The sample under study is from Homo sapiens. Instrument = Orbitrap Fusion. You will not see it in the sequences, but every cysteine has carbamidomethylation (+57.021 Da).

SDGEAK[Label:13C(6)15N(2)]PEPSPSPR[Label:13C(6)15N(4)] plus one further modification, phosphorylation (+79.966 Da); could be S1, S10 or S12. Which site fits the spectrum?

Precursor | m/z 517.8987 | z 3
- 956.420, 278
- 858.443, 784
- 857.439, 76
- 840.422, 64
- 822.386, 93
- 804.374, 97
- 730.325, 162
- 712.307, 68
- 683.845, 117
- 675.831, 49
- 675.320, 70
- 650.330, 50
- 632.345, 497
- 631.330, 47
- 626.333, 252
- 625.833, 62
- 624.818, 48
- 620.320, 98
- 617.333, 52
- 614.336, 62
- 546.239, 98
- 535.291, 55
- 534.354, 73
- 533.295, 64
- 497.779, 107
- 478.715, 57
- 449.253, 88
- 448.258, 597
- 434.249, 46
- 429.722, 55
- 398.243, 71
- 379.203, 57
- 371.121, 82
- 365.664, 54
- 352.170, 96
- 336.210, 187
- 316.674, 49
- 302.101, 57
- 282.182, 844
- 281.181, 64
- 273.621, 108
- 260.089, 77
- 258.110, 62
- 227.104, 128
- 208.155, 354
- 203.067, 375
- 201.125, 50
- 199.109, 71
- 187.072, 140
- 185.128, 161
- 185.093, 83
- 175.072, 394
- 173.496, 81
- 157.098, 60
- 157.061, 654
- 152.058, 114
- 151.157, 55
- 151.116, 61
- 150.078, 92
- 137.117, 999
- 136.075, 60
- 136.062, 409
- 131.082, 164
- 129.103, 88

Localized to S12: SDGEAK[Label:13C(6)15N(2)]PEPSPS[Phospho]PR[Label:13C(6)15N(4)]. Ion(s) y4++ at 273.621 and y4 at 546.239: match for S12, no match for S10. b2 at 203.067, y6 at 730.325 and y8 at 956.420: consistent with S12, not with S1.

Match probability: 99%
Fragment matches: y2 at 282.182 | y8-H3PO4 at 858.443 | y4-H3PO4 at 448.258 | y6-H3PO4 at 632.345 | a2 at 175.072 | b2 at 203.067 | internal-AK[Label:13C(6)15N(2)] at 208.155 | y8 at 956.420 | y12-H3PO4++ at 626.333 | y6 at 730.325 | y1 at 185.128 | internal-GE at 187.072 | internal-PE at 227.104 | y13-H3PO4++ at 683.845 | y4++ at 273.621 | y9-H3PO4++ at 497.779 | y4 at 546.239 | b8-H2O at 804.374 | b8 at 822.386 | y4-H3PO4 iso1 at 449.253 | internal-PS at 185.093 | b4-H2O at 371.121 | b3 at 260.089 | internal-PE-CO at 199.109 | y12++ at 675.320 | y6-H2O at 712.307 | y10-H3PO4++ at 533.295 | internal-GEA at 258.110 | internal-PS-CO at 157.098 | internal-DGE at 302.101 | y8++ at 478.715 | y8-H3PO4++ at 429.722 | y5-H3PO4 at 535.291 | y6++ at 365.664 | y6-H3PO4++ at 316.674 | y12++ iso1 at 675.831 | internal-EAK[Label:13C(6)15N(2)]P at 434.249